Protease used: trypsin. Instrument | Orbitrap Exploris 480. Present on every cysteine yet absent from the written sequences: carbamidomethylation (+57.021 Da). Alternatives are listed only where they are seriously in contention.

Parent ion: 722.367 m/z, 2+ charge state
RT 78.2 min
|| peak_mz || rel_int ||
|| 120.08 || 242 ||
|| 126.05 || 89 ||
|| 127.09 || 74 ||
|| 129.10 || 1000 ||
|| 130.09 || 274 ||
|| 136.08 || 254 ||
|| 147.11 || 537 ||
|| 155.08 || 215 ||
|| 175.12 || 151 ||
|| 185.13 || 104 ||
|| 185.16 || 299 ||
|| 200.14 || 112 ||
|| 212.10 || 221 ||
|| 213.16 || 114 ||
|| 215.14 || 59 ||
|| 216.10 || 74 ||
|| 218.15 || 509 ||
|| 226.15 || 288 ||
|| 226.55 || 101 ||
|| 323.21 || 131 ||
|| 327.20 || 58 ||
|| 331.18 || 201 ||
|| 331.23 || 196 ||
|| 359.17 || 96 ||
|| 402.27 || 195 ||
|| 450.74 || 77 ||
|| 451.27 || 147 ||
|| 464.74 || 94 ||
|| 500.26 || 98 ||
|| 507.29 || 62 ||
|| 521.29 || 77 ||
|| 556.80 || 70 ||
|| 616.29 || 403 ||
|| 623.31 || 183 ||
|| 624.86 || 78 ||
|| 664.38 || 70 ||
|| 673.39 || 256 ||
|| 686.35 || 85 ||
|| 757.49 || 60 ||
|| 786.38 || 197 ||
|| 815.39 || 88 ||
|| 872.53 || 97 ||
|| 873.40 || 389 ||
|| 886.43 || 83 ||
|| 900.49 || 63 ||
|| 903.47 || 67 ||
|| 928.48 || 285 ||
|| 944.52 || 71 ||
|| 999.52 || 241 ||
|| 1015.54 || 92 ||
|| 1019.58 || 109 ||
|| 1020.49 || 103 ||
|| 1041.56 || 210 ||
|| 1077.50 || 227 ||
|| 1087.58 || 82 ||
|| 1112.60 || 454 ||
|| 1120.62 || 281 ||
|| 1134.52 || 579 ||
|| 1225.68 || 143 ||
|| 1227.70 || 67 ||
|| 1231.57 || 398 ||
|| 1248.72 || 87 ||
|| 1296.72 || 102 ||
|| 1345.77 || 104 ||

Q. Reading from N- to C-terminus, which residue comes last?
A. R, arginine.

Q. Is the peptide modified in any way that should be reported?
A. No reportable modification.

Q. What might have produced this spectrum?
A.
1. VLPGGFSYGDYLR (0.99)

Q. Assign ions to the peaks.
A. 120.08 (imm. F); 136.08 (imm. Y); 175.12 (y1); 185.16 (a2); 212.10 (internal-PGG); 213.16 (b2); 359.17 (internal-PGGF); 451.27 (y3); 616.29 (y11++); 623.31 (y5); 786.38 (y6); 1020.49 (y8); 1077.50 (y9); 1134.52 (y10); 1231.57 (y11)

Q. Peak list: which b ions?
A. b2.

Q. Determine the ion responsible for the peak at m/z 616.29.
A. m/z 616.29 = y11++; the last 11 residues (PGGFSYGDYLR), charge 2+.